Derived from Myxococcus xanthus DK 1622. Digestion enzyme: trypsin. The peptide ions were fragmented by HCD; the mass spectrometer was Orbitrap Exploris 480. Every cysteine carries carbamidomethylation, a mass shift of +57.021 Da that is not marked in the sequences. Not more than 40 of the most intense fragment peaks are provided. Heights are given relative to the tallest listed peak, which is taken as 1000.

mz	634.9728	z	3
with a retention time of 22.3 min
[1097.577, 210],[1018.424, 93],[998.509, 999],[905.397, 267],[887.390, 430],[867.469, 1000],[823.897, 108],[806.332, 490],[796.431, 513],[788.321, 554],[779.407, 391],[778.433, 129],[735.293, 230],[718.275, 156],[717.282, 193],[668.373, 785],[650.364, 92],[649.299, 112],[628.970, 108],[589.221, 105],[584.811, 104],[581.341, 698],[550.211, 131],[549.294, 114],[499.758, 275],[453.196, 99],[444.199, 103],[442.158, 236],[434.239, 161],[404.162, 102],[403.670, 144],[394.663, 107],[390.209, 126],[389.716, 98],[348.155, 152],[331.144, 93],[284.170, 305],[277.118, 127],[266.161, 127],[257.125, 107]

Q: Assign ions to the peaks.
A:
m/z 284.170: y2
m/z 581.341: y5
m/z 668.373: y6
m/z 796.431: y7
m/z 867.469: y8
m/z 434.239: y8++
m/z 998.509: y9
m/z 499.758: y9++
m/z 1097.577: y10
m/z 549.294: y10++
m/z 584.811: y11++
m/z 823.897: y15++
m/z 257.125: b2
m/z 735.293: b6
m/z 806.332: b7
m/z 905.397: b8
m/z 266.161: y2-H2O
m/z 650.364: y6-H2O
m/z 779.407: y7-NH3
m/z 389.716: y7-H2O++
m/z 390.209: y7-NH3++
m/z 442.158: b4-NH3
m/z 589.221: b5-NH3
m/z 717.282: b6-H2O
m/z 718.275: b6-NH3
m/z 788.321: b7-H2O
m/z 887.390: b8-H2O
m/z 1018.424: b9-H2O
m/z 628.970: parent-H2O+++
m/z 277.118: internal FE
m/z 331.144: internal MAQ
m/z 348.155: internal FEA

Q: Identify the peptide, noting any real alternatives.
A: QQSDFEAVMAQSPSLHK
Assignment confidence: 0.99
Other candidates: n/a